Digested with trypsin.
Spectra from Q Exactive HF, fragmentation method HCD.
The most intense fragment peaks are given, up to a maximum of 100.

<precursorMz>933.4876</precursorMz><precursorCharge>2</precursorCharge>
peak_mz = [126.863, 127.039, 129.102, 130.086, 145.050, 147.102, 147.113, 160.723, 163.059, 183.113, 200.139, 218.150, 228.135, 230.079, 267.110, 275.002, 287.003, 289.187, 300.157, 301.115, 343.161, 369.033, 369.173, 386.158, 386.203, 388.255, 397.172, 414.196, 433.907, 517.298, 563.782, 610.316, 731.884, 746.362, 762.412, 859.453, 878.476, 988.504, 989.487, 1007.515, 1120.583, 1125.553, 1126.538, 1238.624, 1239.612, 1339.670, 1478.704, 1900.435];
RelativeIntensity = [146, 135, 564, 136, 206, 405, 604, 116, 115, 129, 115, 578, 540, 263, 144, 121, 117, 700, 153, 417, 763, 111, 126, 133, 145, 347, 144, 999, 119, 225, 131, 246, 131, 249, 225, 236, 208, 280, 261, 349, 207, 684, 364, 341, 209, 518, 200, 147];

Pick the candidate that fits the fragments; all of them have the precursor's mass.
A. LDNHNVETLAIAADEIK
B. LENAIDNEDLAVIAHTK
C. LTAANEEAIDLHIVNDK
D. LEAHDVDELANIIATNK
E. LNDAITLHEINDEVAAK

Selected: E, LNDAITLHEINDEVAAK.

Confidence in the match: 0.99
Annotated peaks: y1-H2O at 129.102, y1-NH3 at 130.086, y1 at 147.113, a2 at 200.139, y2 at 218.150, b2 at 228.135, internal ND at 230.079, internal HE at 267.110, y3 at 289.187, internal DAI at 300.157, internal NDA at 301.115, b3 at 343.161, a4 at 386.203, y4 at 388.255, b4-NH3 at 397.172, b4 at 414.196, y5 at 517.298, b6-H2O at 610.316, y7 at 746.362, y14²⁺ at 762.412, y8 at 859.453, b8 at 878.476, y9 at 988.504, b9-H2O at 989.487, b9 at 1007.515, b10 at 1120.583, y10 at 1125.553, y11 at 1238.624, y12 at 1339.670, b13 at 1478.704